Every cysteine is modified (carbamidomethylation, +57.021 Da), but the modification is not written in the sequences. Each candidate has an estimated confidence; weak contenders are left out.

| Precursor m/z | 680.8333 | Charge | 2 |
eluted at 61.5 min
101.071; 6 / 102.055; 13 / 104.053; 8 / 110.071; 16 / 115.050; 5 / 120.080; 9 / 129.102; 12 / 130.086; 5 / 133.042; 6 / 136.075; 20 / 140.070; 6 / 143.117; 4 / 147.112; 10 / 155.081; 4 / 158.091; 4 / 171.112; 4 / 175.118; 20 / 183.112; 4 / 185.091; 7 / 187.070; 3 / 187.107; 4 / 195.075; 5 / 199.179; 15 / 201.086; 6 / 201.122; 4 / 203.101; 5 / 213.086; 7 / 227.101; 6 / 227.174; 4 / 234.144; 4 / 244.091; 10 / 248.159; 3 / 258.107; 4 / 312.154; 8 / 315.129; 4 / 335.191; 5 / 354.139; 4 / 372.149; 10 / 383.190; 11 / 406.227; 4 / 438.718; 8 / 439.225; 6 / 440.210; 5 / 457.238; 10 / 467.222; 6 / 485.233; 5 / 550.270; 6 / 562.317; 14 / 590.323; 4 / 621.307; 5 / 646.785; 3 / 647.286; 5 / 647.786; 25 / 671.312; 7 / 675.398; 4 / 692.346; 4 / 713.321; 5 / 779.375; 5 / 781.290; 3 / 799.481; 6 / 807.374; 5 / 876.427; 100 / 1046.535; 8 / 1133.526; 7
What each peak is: y1 +R at 175.118 | y6 at 550.270 | y7 +A at 621.307 | y8 +A at 692.346 | y9 +S at 779.375 | y10 +P at 876.427 | y10++ at 438.718 | y12 +GL at 1046.535 | b2 +GG at 115.050 | b3 +E at 244.091 | b4 +A at 315.129 | b5 +G at 372.149 | b6 +L at 485.233 | y1-NH3 at 158.091 | b5-H2O at 354.139 | b6-H2O at 467.222 | a6 at 457.238 | int. GEA at 258.107 | Imm-E at 102.055 | Imm-F at 120.080
Possible identities:
* GGEAGLPSAAGGFGGR: 0.99
Calculated monoisotopic mass: 1359.6531 Da | Bonds covered: 10 of 15 | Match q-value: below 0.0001 | Neutral mass: 1359.652 Da | Residues the ladder does not order: G11-G15

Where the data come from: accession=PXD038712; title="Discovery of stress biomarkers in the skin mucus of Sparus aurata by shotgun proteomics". The specimen is from Sparus aurata. Experimental condition: material: skin mucus; treatment: hypoxia. Digestion: trypsin. For these measurements the instrument was Q Exactive.